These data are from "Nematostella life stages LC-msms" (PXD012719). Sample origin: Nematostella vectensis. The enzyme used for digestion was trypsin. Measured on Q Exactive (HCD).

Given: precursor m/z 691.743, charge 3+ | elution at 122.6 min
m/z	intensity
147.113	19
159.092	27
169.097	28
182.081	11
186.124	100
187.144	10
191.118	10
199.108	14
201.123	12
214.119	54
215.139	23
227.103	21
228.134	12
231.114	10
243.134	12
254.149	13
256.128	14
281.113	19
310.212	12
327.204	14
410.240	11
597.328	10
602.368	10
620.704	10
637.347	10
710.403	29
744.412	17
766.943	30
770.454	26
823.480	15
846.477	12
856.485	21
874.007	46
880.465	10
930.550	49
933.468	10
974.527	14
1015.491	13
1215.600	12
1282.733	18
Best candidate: NVITILHGELERLPDIIK, probable, 90%
Modified residues: none
Elemental formula: C94H161N25O27
Matched intensity: 54%
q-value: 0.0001
Peaks accounted for: 186.12 a2, 214.12 b2, 930.55 y16(2+), 874.01 y15(2+), 766.94 y13(2+), 710.40 y12(2+), 215.14 internal-IT, 147.11 y1, 1282.73 y11, 823.48 y14(2+), 327.20 b3, 243.13 internal-EL, 410.24 b4-18, 187.14 y3(2+), 620.70 y16(3+)